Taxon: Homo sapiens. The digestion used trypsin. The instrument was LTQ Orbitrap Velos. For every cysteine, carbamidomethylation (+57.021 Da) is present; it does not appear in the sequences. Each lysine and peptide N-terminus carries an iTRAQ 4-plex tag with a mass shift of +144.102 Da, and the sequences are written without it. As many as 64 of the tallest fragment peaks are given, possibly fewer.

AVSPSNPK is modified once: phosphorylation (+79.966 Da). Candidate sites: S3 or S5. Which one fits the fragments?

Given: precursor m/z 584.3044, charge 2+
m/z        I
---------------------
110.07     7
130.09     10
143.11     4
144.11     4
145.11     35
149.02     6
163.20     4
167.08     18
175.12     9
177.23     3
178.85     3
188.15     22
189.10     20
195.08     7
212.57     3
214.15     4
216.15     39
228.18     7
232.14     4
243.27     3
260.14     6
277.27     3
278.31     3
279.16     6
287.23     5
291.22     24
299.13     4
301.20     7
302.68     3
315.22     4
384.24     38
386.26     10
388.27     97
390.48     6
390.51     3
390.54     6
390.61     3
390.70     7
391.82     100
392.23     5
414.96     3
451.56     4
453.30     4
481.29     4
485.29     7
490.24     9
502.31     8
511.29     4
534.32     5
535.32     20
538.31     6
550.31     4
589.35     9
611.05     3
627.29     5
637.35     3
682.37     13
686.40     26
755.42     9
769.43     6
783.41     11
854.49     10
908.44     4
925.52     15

The modified residue is S3: AVS[+79.9663]PSNPK. y4 at 589.35 and y5 at 686.40 will fit S3 but will not fit S5.

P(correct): 99%
Ion assignments: 291.22 -> y1, 388.27 -> y2, 502.31 -> y3, 589.35 -> y4, 686.40 -> y5, 216.15 -> b1, 315.22 -> b2, 485.29 -> y3-NH3, 755.42 -> y6-H3PO4, 854.49 -> y7-H3PO4, 384.24 -> b3-H3PO4, 481.29 -> b4-H3PO4, 682.37 -> b6-H3PO4, 188.15 -> a1, 535.32 -> parent-H3PO4++, 299.13 -> int(PSN), 145.11 -> tag ion